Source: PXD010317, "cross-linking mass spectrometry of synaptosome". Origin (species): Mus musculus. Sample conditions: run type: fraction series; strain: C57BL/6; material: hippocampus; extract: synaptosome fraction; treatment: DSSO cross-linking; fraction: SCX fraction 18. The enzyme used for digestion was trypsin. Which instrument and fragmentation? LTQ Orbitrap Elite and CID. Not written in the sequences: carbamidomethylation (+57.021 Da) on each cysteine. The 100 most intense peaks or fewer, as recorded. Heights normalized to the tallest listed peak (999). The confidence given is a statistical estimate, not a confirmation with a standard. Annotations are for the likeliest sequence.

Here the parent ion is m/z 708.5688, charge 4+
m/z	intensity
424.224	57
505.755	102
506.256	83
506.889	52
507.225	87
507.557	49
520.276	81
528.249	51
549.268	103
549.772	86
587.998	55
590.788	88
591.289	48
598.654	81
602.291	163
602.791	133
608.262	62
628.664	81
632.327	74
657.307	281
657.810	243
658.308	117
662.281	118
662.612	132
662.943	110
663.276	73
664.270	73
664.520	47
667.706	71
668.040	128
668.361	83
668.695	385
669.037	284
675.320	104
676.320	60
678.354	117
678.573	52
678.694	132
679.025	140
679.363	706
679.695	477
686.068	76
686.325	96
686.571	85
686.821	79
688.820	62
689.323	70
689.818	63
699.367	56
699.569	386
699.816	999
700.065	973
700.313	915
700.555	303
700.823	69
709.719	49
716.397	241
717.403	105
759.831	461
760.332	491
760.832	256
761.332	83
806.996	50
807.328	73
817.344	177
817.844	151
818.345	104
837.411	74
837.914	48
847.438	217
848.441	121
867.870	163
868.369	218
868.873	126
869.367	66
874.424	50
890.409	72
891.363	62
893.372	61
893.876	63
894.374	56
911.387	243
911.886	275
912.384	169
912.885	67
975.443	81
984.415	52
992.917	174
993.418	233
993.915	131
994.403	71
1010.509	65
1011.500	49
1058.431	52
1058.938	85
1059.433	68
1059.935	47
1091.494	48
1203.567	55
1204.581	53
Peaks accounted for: {"837.411": "y6", "759.831": "y12²⁺", "506.889": "y12³⁺", "817.344": "y13²⁺ +D", "867.870": "y14²⁺ +T", "911.387": "y15²⁺ +S", "992.917": "y16²⁺ +Y", "662.281": "y16³⁺", "1058.431": "y17²⁺ +M", "520.276": "b4", "716.397": "b6 +PV", "847.438": "b7 +M", "424.224": "b7²⁺", "1010.509": "b8 +Y", "505.755": "b8²⁺", "549.268": "b9²⁺ +S", "657.307": "b11²⁺ +TD", "699.367": "b6-NH3", "590.788": "b10-H2O²⁺", "506.256": "b8²⁺+i", "507.225": "y12³⁺+i", "507.557": "y12³⁺+2i", "549.772": "b9²⁺+i", "591.289": "b10-H2O²⁺+i", "657.810": "b11²⁺+i", "658.308": "b11²⁺+2i", "662.612": "y16³⁺+i", "662.943": "y16³⁺+2i", "663.276": "y16³⁺+3i", "717.403": "b6+i", "760.332": "y12²⁺+i", "760.832": "y12²⁺+2i", "761.332": "y12²⁺+3i", "817.844": "y13²⁺+i", "818.345": "y13²⁺+2i", "848.441": "b7+i", "868.369": "y14²⁺+i", "868.873": "y14²⁺+2i", "911.886": "y15²⁺+i", "912.384": "y15²⁺+2i", "912.885": "y15²⁺+3i", "993.418": "y16²⁺+i", "993.915": "y16²⁺+2i", "1058.938": "y17²⁺+i", "1059.433": "y17²⁺+2i", "1059.935": "y17²⁺+3i"}
Peptide call: KVEYPVMYSTDPENGHM[Oxidation]FNCIQR
Assignment confidence: 90%
Modified residues: oxidation on M17
Molecular formula: C122H183N33O39S3
Calculated mass: 2830.2513 Da
Precursor error: -1.8 ppm
Explained intensity: 43%
Bond coverage: 8 of 22
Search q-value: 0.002
Protein: Glutathione S-transferase 3, mitochondrial (Mgst3, Q9CPU4)
Organism: Mus musculus
Measured neutral mass: 2830.246 Da
Order taken from the database: K1-Y4, P5-V6, P12-M17, F18-R23